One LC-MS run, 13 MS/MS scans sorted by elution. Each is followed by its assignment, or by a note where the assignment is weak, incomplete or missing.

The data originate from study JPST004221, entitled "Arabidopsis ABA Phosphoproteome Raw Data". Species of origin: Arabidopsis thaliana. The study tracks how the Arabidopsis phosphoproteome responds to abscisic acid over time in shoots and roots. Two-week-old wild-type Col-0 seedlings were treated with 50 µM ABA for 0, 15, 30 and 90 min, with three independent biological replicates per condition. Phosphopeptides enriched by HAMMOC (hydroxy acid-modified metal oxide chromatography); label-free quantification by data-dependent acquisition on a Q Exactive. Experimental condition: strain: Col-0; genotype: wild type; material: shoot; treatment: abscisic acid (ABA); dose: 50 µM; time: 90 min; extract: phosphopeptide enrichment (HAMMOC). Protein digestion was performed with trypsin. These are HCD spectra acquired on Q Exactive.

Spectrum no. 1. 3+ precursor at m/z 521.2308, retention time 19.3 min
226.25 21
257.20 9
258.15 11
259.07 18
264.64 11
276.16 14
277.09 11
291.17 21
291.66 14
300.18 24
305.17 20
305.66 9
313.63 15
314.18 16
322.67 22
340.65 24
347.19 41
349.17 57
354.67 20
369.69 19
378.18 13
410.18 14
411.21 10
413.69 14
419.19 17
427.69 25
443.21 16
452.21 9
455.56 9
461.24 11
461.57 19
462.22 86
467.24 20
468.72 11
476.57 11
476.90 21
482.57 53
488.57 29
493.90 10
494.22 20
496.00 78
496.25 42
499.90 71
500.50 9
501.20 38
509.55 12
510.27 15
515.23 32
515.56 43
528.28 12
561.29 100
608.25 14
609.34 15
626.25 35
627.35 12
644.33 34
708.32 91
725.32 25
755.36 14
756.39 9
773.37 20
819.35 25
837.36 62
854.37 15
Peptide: KKS(+79.97)SDVEM(+15.99)VDAEK, favoured; KKSS(+79.97)DVEM(+15.99)VDAEK, outside chance
The peaks do not settle the modification site.
Precursor neutral mass: 1560.671 Da
Peak identities for the first candidate: 257.20 = b2, 258.15 = y2-18, 259.07 = int. EM(+15.99)-18, 264.64 = b5-98^2, 276.16 = y2, 277.09 = int. EM(+15.99), 313.63 = b5^2, 314.18 = b6-98^2, 322.67 = y6-64^2, 347.19 = y3, 354.67 = y6^2, 410.18 = y7-18^2, 419.19 = y7^2, 427.69 = b7^2, 452.21 = b8-98^2, 462.22 = y4, 468.72 = y8^2, 488.57 = parent-98^3, 499.90 = parent-64^3, 501.20 = b8^2, 515.23 = parent-18^3, 515.56 = parent-17^3, 528.28 = b5-98, 561.29 = y5, 608.25 = b10^2, 626.25 = b5, 627.35 = b6-98, 644.33 = y6-64, 708.32 = y6, 725.32 = b6, 756.39 = b7-98, 773.37 = y7-64, 819.35 = y7-18, 837.36 = y7, 854.37 = b7

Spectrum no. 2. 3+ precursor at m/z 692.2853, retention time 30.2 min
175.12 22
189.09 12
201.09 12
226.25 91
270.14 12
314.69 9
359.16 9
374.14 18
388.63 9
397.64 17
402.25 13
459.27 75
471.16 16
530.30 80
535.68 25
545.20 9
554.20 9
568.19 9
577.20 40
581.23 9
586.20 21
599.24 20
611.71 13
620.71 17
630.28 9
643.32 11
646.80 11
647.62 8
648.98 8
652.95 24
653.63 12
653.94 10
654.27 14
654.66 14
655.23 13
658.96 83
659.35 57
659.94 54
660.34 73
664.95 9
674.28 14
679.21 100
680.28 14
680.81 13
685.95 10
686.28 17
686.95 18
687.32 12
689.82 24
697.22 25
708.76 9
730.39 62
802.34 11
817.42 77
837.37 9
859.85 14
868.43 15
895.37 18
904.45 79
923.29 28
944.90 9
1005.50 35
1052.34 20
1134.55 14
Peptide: ERS(+79.97)EDPM(+15.99)ETSSAEAGGGIR, secure
PTMs: phosphorylation on S3 and oxidation on M7
Calculated monoisotopic mass: 2073.8310 Da
Precursor mass error: +1.5 ppm
Explained intensity: 60%
Precursor neutral mass: 2073.834 Da
Peak identities: 175.12 = y1, 189.09 = int. TS, 201.09 = int. AE, 359.16 = int. SAEA, 374.14 = int. PM(+15.99)E, 388.63 = b6-18^2, 397.64 = b6^2, 402.25 = y4, 459.27 = y5, 471.16 = b7^2, 530.30 = y6, 535.68 = b8^2, 577.20 = b9-18^2, 586.20 = b9^2, 599.24 = b5-98, 620.71 = b10-18^2, 659.35 = y7, 679.21 = b5-18, 680.81 = y14-18^2, 686.28 = parent-18^3, 689.82 = y14^2, 697.22 = b5, 708.76 = b12^2, 730.39 = y8, 817.42 = y9, 904.45 = y10, 923.29 = b7-18, 1005.50 = y11, 1052.34 = b8-18, 1134.55 = y12

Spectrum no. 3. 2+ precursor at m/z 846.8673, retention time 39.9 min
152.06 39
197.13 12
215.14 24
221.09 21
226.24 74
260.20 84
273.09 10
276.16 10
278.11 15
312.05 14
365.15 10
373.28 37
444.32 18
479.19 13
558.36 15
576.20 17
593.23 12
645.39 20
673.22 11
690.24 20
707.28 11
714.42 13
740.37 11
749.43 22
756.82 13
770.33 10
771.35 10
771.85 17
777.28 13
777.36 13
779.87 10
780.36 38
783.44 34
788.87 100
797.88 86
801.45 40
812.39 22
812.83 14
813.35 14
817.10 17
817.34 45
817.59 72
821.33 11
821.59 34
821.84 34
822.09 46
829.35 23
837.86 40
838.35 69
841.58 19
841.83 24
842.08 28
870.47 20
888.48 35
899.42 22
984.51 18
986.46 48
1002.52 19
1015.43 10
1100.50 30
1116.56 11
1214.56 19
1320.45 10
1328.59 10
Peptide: YGGSNNNSSS(+79.97)SNALLK, probable; YGGSNNNSSSS(+79.97)NALLK, outside chance
The peaks do not settle the modification site.
PTMs: phosphorylation on S10
Calculated monoisotopic mass: 1691.7152 Da
Precursor mass error: +2.9 ppm
Explained intensity: 46%
Precursor neutral mass: 1691.720 Da
Peak identities for the first candidate: 221.09 = b2, 260.20 = y2, 278.11 = b3, 365.15 = b4, 373.28 = y3, 444.32 = y4, 479.19 = b5, 558.36 = y5, 576.20 = b6-17, 593.23 = b6, 645.39 = y6, 690.24 = b7-17, 707.28 = b7, 714.42 = y7-98, 756.82 = y15-17^2, 777.28 = b8-17, 797.88 = parent-98^2, 801.45 = y8-98, 812.39 = y7, 837.86 = parent-18^2, 838.35 = parent-17^2, 888.48 = y9-98, 899.42 = y8, 986.46 = y9, 1002.52 = y10-98, 1100.50 = y10, 1116.56 = y11-98, 1320.45 = b13, 1328.59 = y12

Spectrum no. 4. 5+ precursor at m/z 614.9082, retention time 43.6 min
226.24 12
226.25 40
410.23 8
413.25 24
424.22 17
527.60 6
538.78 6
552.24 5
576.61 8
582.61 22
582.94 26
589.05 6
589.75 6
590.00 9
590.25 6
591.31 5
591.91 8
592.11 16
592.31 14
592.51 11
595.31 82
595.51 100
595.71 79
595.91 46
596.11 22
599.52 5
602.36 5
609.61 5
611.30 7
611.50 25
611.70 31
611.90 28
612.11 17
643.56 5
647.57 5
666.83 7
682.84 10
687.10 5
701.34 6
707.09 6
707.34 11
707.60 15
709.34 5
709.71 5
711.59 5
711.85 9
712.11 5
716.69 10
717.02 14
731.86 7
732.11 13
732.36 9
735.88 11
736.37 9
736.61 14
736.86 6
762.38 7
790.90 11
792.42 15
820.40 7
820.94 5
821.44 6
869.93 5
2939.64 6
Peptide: KVQEQPHVEQES(+79.97)AFSTRPSPARPVSAK, outside chance; KVQEQPHVEQESAFSTRPS(+79.97)PARPVSAK, outside chance; KVQEQPHVEQESAFS(+79.97)TRPSPARPVSAK, outside chance
The peaks do not settle the modification site.
Precursor neutral mass: 3069.505 Da
Peak identities for the first candidate: 413.25 = y8^2, 424.22 = b7^2, 595.31 = parent-98^5, 595.51 = parent-98^5 isotope, 595.71 = parent-98^5 2nd isotope, 595.91 = parent-98^5 3rd isotope, 611.30 = parent-18^5, 611.50 = parent-17^5, 611.70 = parent-17^5 isotope, 611.90 = parent-17^5 2nd isotope, 612.11 = parent-17^5 3rd isotope, 666.83 = b11^2, 701.34 = b12-98^2, 736.86 = b13-98^2, 820.94 = y16-98^2, 821.44 = y16-98^2 isotope, 869.93 = y16^2

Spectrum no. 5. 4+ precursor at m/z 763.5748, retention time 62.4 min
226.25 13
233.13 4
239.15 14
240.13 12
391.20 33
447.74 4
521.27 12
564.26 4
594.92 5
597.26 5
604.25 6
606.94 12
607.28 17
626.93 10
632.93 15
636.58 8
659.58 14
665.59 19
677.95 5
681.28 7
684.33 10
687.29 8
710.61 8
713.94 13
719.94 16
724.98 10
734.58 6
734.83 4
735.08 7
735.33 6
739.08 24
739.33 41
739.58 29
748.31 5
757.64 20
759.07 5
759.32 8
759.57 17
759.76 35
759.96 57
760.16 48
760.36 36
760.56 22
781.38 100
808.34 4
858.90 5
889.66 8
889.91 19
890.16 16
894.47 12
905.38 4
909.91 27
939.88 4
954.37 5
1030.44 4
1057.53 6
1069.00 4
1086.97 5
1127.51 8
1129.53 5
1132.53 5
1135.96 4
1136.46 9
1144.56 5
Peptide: T(+79.97)NSDREFTSDHEVDGHSYLPYSSATR, uncertain; TNS(+79.97)DREFTSDHEVDGHSYLPYSSATR, outside chance; TNSDREFTS(+79.97)DHEVDGHSYLPYSSATR, outside chance; TNSDREFT(+79.97)SDHEVDGHSYLPYSSATR, outside chance
The peaks do not settle the modification site.
Precursor neutral mass: 3050.270 Da
Peak identities for the first candidate: 391.20 = y7^2, 447.74 = y8^2, 521.27 = y5, 607.28 = int. PYSSAT, 636.58 = b16^3, 665.59 = b17^3, 684.33 = y6, 719.94 = b18^3, 739.08 = parent-98^4, 739.33 = parent-98^4 isotope, 739.58 = parent-98^4 2nd isotope, 757.64 = b19^3, 759.07 = parent-18^4, 759.32 = parent-17^4, 759.57 = parent-17^4 isotope, 781.38 = y7, 808.34 = b14-98^2, 894.47 = y8, 905.38 = b16-98^2, 954.37 = b16^2, 1057.53 = y9, 1086.97 = b19-98^2, 1135.96 = b19^2, 1136.46 = b19^2 isotope, 1144.56 = y10

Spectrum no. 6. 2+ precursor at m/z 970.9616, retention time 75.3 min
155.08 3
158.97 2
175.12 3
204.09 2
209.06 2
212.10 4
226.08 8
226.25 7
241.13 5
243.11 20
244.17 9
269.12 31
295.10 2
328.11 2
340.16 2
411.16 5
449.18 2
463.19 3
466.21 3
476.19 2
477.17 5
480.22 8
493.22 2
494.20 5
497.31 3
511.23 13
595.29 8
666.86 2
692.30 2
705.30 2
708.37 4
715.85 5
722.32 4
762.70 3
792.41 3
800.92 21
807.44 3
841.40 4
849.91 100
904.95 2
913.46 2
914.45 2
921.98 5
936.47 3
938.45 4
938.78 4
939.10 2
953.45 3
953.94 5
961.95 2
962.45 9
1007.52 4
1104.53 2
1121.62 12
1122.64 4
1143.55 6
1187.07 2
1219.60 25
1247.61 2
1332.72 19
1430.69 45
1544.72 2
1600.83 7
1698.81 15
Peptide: NQPGNPNPDAEVIALS(+79.97)PK, secure
PTMs: phosphorylation on S16
Calculated monoisotopic mass: 1939.9041 Da
Precursor mass error: +2.4 ppm
Explained intensity: 82%
Precursor neutral mass: 1939.909 Da
Peak identities: 155.08 = int. PG, 212.10 = int. NP, 226.08 = b2-17, 243.11 = b2, 244.17 = y2, 269.12 = int. PGN, 340.16 = b3, 411.16 = y3, 449.18 = int. ALS(+79.97)P, 480.22 = int. PGNPN, 494.20 = b5-17, 497.31 = y5-98, 511.23 = b5, 595.29 = y5, 666.86 = y13-98^2, 705.30 = b7-17, 708.37 = y6, 715.85 = y13^2, 722.32 = b7, 800.92 = y16-98^2, 807.44 = y7, 841.40 = y16-17^2, 849.91 = y16^2, 921.98 = parent-98^2, 936.47 = y8, 961.95 = parent-18^2, 962.45 = parent-17^2, 1007.52 = y9, 1104.53 = y10-18, 1121.62 = y11-98, 1219.60 = y11, 1332.72 = y13-98, 1430.69 = y13, 1600.83 = y16-98, 1698.81 = y16

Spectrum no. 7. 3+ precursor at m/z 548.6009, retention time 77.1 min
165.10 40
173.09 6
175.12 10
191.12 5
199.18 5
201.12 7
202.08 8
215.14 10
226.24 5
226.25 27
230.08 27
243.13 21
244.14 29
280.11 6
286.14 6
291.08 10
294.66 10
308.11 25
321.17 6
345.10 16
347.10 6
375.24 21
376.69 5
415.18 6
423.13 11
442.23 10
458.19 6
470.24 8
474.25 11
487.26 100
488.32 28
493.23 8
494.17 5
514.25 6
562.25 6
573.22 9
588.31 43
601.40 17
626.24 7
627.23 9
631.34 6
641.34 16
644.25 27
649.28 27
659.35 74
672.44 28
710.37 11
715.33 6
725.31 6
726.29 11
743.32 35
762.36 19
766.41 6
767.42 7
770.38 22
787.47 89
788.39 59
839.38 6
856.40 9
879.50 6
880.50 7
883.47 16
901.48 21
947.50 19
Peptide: NDDLDAVLEATPQSR, secure
PTMs: none
Calculated monoisotopic mass: 1642.7798 Da
Precursor mass error: +0.6 ppm
Explained intensity: 58%
Precursor neutral mass: 1642.781 Da
Peak identities: 173.09 = int. AT, 175.12 = y1, 202.08 = a2, 215.14 = int. LE-28, 230.08 = b2, 243.13 = int. LE, 244.14 = y4^2, 286.14 = int. DAV, 294.66 = y5^2, 321.17 = y6-18^2, 345.10 = b3, 415.18 = int. DLDA, 442.23 = y8-18^2, 458.19 = b4, 470.24 = y4-17, 487.26 = y4, 573.22 = b5, 588.31 = y5, 626.24 = b6-18, 627.23 = b6-17, 641.34 = y6-18, 644.25 = b6, 659.35 = y6, 715.33 = a7, 725.31 = b7-18, 726.29 = b7-17, 743.32 = b7, 770.38 = y7-18, 788.39 = y7, 839.38 = b8-17, 856.40 = b8, 883.47 = y8-18, 901.48 = y8
Likely also present: FC(+57.02)DALISIR/2 at m/z 547.79, with 308.11 = b2, 375.24 = y3, 423.13 = b3, 488.32 = y4, 494.17 = b4, 601.40 = y5, 672.44 = y6, 787.47 = y7, 947.50 = y8

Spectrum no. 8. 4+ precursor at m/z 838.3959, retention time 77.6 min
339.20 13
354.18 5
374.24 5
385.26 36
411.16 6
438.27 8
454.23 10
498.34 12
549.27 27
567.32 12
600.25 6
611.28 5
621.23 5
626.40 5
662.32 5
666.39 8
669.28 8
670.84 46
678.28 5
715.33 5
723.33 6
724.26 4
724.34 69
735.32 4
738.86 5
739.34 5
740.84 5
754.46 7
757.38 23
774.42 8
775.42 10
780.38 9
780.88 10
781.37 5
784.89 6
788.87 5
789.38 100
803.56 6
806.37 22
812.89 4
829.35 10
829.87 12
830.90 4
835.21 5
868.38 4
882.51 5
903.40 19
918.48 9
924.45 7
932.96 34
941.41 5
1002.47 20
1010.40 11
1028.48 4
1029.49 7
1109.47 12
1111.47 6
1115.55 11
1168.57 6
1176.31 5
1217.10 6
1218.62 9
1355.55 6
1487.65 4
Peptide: STSSS(+79.97)PPPPPPSSSLPQQEQEQDQQQLPLR, uncertain; S(+79.97)TSSSPPPPPPSSSLPQQEQEQDQQQLPLR, outside chance; STSS(+79.97)SPPPPPPSSSLPQQEQEQDQQQLPLR, outside chance; STS(+79.97)SSPPPPPPSSSLPQQEQEQDQQQLPLR, outside chance
The peaks do not settle the modification site.
Precursor neutral mass: 3349.554 Da
Peak identities for the first candidate: 385.26 = y3, 498.34 = y4, 626.40 = y5, 723.33 = b8-98, 724.26 = b7, 754.46 = y6, 882.51 = y7, 924.45 = y15-17^2, 932.96 = y15^2, 1168.57 = y20^2, 1217.10 = y21^2, 1355.55 = b14-18

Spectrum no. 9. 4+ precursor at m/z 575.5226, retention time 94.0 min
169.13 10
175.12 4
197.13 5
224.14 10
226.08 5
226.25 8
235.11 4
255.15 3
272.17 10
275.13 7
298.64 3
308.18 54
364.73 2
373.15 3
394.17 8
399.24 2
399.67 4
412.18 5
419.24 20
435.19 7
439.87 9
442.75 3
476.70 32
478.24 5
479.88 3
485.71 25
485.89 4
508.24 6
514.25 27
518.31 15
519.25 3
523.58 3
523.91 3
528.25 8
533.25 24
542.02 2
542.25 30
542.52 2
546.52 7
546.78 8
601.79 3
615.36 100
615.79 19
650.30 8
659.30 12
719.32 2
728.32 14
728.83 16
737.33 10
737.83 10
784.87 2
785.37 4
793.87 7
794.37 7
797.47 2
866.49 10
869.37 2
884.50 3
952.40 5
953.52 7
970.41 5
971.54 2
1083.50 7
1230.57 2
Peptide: HHHPSSDATLFSSS(+79.97)LPVFPR, probable; HHHPSSDATLFSS(+79.97)SLPVFPR, outside chance
The peaks do not settle the modification site.
PTMs: phosphorylation on S14
Calculated monoisotopic mass: 2298.0583 Da
Precursor mass error: +1.3 ppm
Explained intensity: 75%
Precursor neutral mass: 2298.061 Da
Peak identities for the first candidate: 169.13 = int. PV-28, 175.12 = y1, 197.13 = int. PV, 235.11 = int. FS, 255.15 = y2-17, 272.17 = y2, 275.13 = b2, 298.64 = b5^2, 308.18 = y5^2, 364.73 = y6^2, 394.17 = b3-18, 399.24 = y7-98^2, 399.67 = b7^2, 412.18 = b3, 419.24 = y3, 435.19 = b8^2, 439.87 = b12^3, 442.75 = y8-98^2, 476.70 = b9-18^2, 485.71 = b9^2, 518.31 = y4, 533.25 = b10-18^2, 542.25 = b10^2, 615.36 = y5, 615.79 = b11^2, 650.30 = b12-18^2, 659.30 = b12^2, 737.33 = b14-98^2, 737.83 = b14-98^2 isotope, 793.87 = b15-98^2, 794.37 = b15-98^2 isotope, 797.47 = y7-98, 869.37 = b8, 884.50 = y8-98, 952.40 = b9-18, 970.41 = b9, 971.54 = y9-98, 1083.50 = b10, 1230.57 = b11

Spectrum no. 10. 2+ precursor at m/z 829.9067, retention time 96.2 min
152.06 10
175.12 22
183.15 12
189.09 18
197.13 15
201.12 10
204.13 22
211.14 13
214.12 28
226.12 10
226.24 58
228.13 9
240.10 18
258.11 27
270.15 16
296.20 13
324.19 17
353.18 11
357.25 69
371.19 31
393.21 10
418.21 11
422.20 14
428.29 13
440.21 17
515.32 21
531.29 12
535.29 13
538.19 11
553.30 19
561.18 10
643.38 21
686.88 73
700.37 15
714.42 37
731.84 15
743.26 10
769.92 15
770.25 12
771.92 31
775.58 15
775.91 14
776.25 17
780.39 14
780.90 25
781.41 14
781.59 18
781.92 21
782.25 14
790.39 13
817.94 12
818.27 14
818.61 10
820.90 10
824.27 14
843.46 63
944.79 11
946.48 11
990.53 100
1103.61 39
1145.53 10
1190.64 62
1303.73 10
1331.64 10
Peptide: TSS(+79.97)LSLFEAQSAPLK, probable
PTMs: phosphorylation on S3
Calculated monoisotopic mass: 1657.7964 Da
Precursor mass error: +1.5 ppm
Explained intensity: 47%
Precursor neutral mass: 1657.799 Da
Peak identities: 183.15 = int. PL-28, 189.09 = b2, 201.12 = int. LS, 211.14 = int. PL, 258.11 = b3-98, 357.25 = y3, 371.19 = b4-98, 428.29 = y4, 515.32 = y5, 538.19 = b5-18, 643.38 = y6, 686.88 = y13-98^2, 714.42 = y7, 820.90 = parent-18^2, 843.46 = y8, 990.53 = y9, 1103.61 = y10, 1190.64 = y11, 1303.73 = y12

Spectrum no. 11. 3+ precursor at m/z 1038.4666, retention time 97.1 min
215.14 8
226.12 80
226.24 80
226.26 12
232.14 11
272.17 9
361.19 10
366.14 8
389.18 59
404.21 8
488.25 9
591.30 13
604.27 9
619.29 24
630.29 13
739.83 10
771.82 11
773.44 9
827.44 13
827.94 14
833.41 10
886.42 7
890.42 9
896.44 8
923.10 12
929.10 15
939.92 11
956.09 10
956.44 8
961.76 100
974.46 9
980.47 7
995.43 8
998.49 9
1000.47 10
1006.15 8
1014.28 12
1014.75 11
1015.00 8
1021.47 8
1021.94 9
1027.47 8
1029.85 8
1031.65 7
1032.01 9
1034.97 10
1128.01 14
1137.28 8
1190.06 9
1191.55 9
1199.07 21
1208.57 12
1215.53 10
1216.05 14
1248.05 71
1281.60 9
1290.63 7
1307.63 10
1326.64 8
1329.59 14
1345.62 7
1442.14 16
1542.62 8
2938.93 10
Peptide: VMPQYPGSPLASPVM(+15.99)PSS(+79.97)PVGGM(+15.99)MSHFGR, uncertain; VMPQYPGSPLASPVM(+15.99)PS(+79.97)SPVGGMM(+15.99)SHFGR, outside chance; VMPQYPGSPLASPVM(+15.99)PS(+79.97)SPVGGM(+15.99)MSHFGR, outside chance
The peaks do not settle the modification site.
Precursor neutral mass: 3112.378 Da
Peak identities for the first candidate: 232.14 = y2, 389.18 = int. PQY, 591.30 = a5, 619.29 = b5, 630.29 = int. PQYPGS, 771.82 = y14^2, 961.76 = y27^3, 995.43 = y9, 1191.55 = y11, 1199.07 = y24-98^2, 1216.05 = y24-64^2, 1248.05 = y24^2, 1307.63 = b13-18, 1329.59 = y25^2, 1442.14 = y27^2, 1542.62 = y14

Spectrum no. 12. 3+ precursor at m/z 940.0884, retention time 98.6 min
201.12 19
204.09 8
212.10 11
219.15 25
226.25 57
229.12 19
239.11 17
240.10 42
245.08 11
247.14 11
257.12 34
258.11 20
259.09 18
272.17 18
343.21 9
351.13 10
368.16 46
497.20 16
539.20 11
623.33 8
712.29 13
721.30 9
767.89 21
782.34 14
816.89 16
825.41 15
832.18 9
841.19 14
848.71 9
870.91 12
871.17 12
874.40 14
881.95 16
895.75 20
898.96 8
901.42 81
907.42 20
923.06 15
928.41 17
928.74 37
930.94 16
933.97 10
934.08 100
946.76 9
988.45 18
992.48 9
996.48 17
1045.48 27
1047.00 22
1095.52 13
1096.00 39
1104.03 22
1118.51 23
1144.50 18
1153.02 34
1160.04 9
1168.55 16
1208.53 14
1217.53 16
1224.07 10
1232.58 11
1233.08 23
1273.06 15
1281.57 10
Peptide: QQQENTNDLDSFFSSISRPNS(+79.97)APR, probable
PTMs: phosphorylation on S21
Calculated monoisotopic mass: 2817.2355 Da
Precursor mass error: +2.8 ppm
Explained intensity: 62%
Precursor neutral mass: 2817.243 Da
Peak identities: 201.12 = int. SI, 212.10 = int. PN, 229.12 = int. DL, 239.11 = b2-18, 240.10 = b2-17, 257.12 = b2, 258.11 = int. QE, 272.17 = y2, 343.21 = y3, 368.16 = b3-17, 497.20 = b4-17, 623.33 = y6-98, 712.29 = b6-17, 721.30 = y6, 767.89 = y14-98^2, 816.89 = y14^2, 825.41 = y15-98^2, 874.40 = y15^2, 881.95 = y16-98^2, 907.42 = parent-98^3, 930.94 = y16^2, 934.08 = parent-18^3, 988.45 = y17^2, 996.48 = y18-98^2, 1045.48 = y18^2, 1047.00 = y19-98^2, 1096.00 = y19^2, 1104.03 = y20-98^2, 1144.50 = y20-17^2, 1153.02 = y20^2, 1168.55 = y21-98^2, 1208.53 = y21-18^2, 1217.53 = y21^2, 1232.58 = y22-98^2, 1233.08 = y22-98^2 isotope, 1273.06 = y22-17^2, 1281.57 = y22^2

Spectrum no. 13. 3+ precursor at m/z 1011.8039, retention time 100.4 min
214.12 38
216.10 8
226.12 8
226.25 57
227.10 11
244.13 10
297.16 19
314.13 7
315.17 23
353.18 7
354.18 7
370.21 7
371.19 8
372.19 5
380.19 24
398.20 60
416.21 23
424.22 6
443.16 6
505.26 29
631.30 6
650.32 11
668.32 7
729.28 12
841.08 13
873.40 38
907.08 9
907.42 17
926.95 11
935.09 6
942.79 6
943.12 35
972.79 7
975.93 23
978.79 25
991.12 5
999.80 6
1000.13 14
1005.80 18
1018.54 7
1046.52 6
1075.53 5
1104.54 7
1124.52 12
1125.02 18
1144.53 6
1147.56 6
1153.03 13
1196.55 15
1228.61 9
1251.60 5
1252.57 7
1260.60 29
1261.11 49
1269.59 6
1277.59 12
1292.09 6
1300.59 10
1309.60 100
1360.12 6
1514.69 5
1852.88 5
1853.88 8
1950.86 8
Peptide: VNTTPESGPSIPQILHM(+15.99)INGSDGS(+79.97)PSSSK, probable
PTMs: oxidation on M17 and phosphorylation on S24
Calculated monoisotopic mass: 3032.3798 Da
Precursor mass error: +3.3 ppm
Explained intensity: 64%
Precursor neutral mass: 3032.390 Da
Peak identities: 214.12 = b2, 216.10 = int. NT, 226.12 = int. PQ, 227.10 = int. PE, 244.13 = y5-18^2, 297.16 = b3-18, 314.13 = int. PES, 315.17 = b3, 372.19 = int. INGS, 398.20 = b4-18, 416.21 = b4, 505.26 = y5, 631.30 = y7-98, 729.28 = y7, 907.08 = y26^3, 907.42 = y26^3 isotope, 926.95 = y18-98^2, 975.93 = y18^2, 1005.80 = parent-18^3, 1075.53 = y21-98^2, 1124.52 = y21^2, 1125.02 = y21^2 isotope, 1147.56 = y23-98^2, 1153.03 = y22^2, 1196.55 = y23^2, 1260.60 = y25-98^2, 1261.11 = y25-98^2 isotope, 1277.59 = y25-64^2, 1300.59 = y25-18^2, 1309.60 = y25^2, 1360.12 = y26^2, 1514.69 = y15-98, 1852.88 = y18-98, 1853.88 = y18-98 isotope, 1950.86 = y18